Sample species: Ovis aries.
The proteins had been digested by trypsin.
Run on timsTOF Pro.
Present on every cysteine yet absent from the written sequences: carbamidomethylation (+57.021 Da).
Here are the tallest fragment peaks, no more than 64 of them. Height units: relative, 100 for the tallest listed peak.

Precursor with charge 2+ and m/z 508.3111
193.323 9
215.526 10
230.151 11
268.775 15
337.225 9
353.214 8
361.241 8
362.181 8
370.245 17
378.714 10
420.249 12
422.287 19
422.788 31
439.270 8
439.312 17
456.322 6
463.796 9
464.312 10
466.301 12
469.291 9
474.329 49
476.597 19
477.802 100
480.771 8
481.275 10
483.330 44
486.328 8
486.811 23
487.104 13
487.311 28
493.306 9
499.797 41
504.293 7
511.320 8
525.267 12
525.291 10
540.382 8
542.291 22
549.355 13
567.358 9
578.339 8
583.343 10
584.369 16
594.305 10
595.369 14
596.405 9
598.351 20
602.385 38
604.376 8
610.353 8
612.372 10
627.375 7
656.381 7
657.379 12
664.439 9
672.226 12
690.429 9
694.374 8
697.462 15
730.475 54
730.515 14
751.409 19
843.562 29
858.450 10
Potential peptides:
1) [+43.0058]-ELKQLITK - highly likely
Molecular formula: C45H82N12O14
Calculated monoisotopic mass: 1014.6073 Da
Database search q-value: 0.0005
Protein match: Protein S100 (JEQ12_000892, A0A836D6Y9)
Species: Ovis aries
Observed mass: 1014.608 Da
Fragment matches: y2-H2O at 230.151; y3 at 361.241; internal-LKQ at 370.245; y7++ at 422.287; y4-H2O at 456.322; y4 at 474.329; internal-LKQL at 483.330; p-NH3++ at 499.797; b4-NH3 at 525.267; b4 at 542.291; y5-H2O at 584.369; y5 at 602.385; y6 at 730.475; y7 at 843.562